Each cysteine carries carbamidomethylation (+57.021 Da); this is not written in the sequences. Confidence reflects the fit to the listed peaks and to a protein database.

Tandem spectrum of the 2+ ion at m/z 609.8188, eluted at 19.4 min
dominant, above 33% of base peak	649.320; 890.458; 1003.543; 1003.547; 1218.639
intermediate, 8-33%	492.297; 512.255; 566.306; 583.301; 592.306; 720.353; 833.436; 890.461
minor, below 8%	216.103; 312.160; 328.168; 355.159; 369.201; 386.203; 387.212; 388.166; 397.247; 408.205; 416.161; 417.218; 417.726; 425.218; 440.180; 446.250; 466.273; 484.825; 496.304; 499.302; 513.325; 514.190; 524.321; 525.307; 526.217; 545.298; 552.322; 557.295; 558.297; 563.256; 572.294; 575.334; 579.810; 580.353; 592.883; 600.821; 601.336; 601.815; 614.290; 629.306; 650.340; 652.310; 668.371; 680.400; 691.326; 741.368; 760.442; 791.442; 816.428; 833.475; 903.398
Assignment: SQLGLAHSYSR
Match probability: 99%
Modified residues: none
Molecular formula: C52H83N17O17
Calculated monoisotopic mass: 1217.6153 Da
Precursor error: +6.4 ppm
Share of listed intensity explained: 61%
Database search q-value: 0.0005
Measured neutral mass: 1217.623 Da
Stretches of unproven order: Y9-R11
Fragment matches: y3 = 425.218, y4 = 512.255, y5 = 649.320, y6 = 720.353, y7 = 833.436, y7 2+ = 417.218, y8 = 890.458, y9 = 1003.543, y10 2+ = 566.306, b2 = 216.103, b4 = 386.203, b5 = 499.302, y10-H2O 2+ = 557.295, b3-NH3 = 312.160, b6-H2O = 552.322, p-H2O 2+ = 600.821, p = 1218.639, int(HSY) = 388.166

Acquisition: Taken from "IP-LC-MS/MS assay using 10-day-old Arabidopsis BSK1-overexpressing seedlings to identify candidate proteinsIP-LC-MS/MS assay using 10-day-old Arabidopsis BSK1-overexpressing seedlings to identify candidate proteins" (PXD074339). The material is from Arabidopsis thaliana. Sample details: material: seedlings; time: 10 days; extract: anti-GFP immunoprecipitation. Protein cleavage by trypsin. The spectra come from timsTOF Pro, and fragmentation was by CID.